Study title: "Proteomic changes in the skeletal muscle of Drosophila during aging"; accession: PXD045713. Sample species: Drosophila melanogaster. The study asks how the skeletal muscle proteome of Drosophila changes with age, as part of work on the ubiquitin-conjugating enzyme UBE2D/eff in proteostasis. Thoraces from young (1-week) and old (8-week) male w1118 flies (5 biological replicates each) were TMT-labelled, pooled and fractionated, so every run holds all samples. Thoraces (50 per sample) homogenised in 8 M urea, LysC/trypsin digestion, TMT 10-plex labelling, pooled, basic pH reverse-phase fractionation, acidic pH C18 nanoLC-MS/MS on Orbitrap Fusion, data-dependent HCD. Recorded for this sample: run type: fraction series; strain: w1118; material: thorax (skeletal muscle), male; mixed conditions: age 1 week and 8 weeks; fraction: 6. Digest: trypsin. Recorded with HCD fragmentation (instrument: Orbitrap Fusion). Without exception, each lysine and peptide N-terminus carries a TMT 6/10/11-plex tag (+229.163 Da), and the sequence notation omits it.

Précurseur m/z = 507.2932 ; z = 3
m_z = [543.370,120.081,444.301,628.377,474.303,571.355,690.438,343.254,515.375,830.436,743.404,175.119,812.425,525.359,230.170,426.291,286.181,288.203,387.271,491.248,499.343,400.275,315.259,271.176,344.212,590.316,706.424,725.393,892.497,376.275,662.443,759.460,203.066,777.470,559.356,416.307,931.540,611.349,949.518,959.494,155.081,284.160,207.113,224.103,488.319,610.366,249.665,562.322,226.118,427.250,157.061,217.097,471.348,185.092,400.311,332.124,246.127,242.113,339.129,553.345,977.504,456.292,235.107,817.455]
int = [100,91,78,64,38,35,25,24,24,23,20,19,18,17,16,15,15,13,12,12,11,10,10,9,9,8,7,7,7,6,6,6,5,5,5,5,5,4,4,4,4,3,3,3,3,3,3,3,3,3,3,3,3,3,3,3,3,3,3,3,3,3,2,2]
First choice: ITVFSDGPSVIR (prob. 99%)
Mods: only the fixed ones
Chemical formula: C66[13C]4H115N16[15N]O20
Theoretical neutral mass: 1518.8609 Da
Error: -2.0 ppm
Intensity explained: 87%
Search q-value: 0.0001
Protein's organism: Drosophila melanogaster
Precursor neutral mass: 1518.858 Da
Residues the ladder does not order: none
Identified fragments: 120.08 immonium F; 155.08 internal GP; 175.12 y1; 185.09 internal PS; 203.07 internal SD; 207.11 internal FS-28; 217.10 internal FS-18; 224.10 internal GPS-18; 230.17 intact tag; 235.11 internal FS; 242.11 internal GPS; 271.18 y2-17; 284.16 internal PSV; 286.18 y5(2+); 288.20 y2; 315.26 a1; 343.25 b1; 387.27 y3; 416.31 a2; 426.29 b2-18; 444.30 b2; 456.29 y4-18; 474.30 y4; 515.38 a3; 525.36 b3-18; 543.37 b3; 553.35 y5-18; 571.36 y5; 610.37 y6-18; 611.35 y6-17; 628.38 y6; 662.44 a4; 690.44 b4; 725.39 y7-18; 743.40 y7; 759.46 b5-18; 777.47 b5; 812.43 y8-18; 830.44 y8; 892.50 b6; 949.52 b7; 959.49 y9-18; 977.50 y9